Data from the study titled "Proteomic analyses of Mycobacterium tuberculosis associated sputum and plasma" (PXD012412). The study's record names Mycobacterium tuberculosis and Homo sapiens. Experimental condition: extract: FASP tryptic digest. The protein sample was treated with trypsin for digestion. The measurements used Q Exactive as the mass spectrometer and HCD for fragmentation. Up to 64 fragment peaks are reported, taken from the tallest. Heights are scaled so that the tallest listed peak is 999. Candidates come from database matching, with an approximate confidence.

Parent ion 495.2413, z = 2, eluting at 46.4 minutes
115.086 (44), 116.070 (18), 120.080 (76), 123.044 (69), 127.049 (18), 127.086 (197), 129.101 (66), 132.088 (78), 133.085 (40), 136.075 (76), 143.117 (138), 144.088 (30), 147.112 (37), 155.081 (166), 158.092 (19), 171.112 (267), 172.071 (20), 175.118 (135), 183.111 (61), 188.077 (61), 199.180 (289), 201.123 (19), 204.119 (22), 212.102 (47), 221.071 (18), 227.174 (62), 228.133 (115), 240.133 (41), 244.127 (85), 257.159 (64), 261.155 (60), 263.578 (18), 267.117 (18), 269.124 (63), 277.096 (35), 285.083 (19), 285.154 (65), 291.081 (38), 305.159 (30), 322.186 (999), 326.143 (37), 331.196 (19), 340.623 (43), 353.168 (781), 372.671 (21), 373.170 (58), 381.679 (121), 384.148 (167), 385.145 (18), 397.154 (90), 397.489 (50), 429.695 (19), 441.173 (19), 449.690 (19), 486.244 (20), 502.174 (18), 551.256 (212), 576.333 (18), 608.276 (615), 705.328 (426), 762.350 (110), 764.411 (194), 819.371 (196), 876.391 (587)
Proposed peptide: [Carbamidomethyl]-NLPNGDFR (85%)
Modifications: carbamidomethylation on the N-terminus | Elemental formula: C42H64N14O14 | Error: -4.6 ppm | Backbone bonds with an ion: 5 of 7 | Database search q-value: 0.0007 | Source protein: Complement C1r subcomponent (C1R, P00736) | Residues: 381-388 | Protein's organism: Homo sapiens | Residues whose order the peaks leave open: N4-D6
Peak annotations: 120.080 [immonium F] | 158.092 [y1-NH3] | 172.071 [b1] | 175.118 [y1] | 212.102 [int(PN)] | 257.159 [a2] | 269.124 [int(PNG)] | 285.154 [b2] | 305.159 [y2-NH3] | 322.186 [y2] | 353.168 [y6(2+)] | 384.148 [int(PNGD)] | 608.276 [y5] | 705.328 [y6]